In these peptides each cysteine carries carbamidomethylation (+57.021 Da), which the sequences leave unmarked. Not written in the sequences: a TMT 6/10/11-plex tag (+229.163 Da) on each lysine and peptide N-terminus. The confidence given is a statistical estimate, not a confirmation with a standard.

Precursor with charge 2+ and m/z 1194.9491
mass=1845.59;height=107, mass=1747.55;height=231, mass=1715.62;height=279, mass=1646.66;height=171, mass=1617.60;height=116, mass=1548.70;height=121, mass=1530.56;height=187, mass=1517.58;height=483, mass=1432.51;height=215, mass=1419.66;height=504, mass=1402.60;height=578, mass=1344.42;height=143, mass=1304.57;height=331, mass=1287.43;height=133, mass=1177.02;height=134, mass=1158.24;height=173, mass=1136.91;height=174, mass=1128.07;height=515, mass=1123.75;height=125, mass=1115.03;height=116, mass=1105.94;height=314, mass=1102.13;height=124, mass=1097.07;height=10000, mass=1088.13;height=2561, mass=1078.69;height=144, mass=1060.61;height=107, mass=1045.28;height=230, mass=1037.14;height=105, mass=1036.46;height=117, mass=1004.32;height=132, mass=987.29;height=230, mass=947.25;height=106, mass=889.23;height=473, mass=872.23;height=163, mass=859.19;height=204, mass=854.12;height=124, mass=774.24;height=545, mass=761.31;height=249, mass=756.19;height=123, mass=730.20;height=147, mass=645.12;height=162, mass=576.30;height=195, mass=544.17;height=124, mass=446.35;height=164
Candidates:
#1 FS(+79.97)GEEGEIEDDES(+79.97)GTENR (prob. 0.95)
Modified residues: phosphorylation on S2 and phosphorylation on S13 | Calculated monoisotopic mass: 2387.8882 Da | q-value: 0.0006 | Protein's organism: Homo sapiens | Neutral mass: 2387.884 Da
Interpreted peaks: 987.29 y8; 859.19 b5; 1045.28 b7; 1402.60 b10; 1517.58 b11; 774.24 y7-H3PO4; 889.23 y8-H3PO4; 1004.32 y9-H3PO4; 1432.51 y13-H3PO4; 1747.55 y16-H3PO4; 446.35 b2-H3PO4; 761.31 b5-H3PO4; 1060.61 b8-H3PO4; 1304.57 b10-H3PO4; 1419.66 b11-H3PO4; 1548.70 b12-H3PO4; 1715.62 b13-H3PO4

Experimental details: The sample is from Homo sapiens. Recorded for this sample: strain: HEK293T; material: cells; extract: phosphopeptide enrichment (Fe-NTA); fraction: 1. Protein digestion was performed with trypsin. MS instrument: Orbitrap Fusion Lumos | fragmentation: CID. The fragment scans are low resolution (about ±0.5 m/z).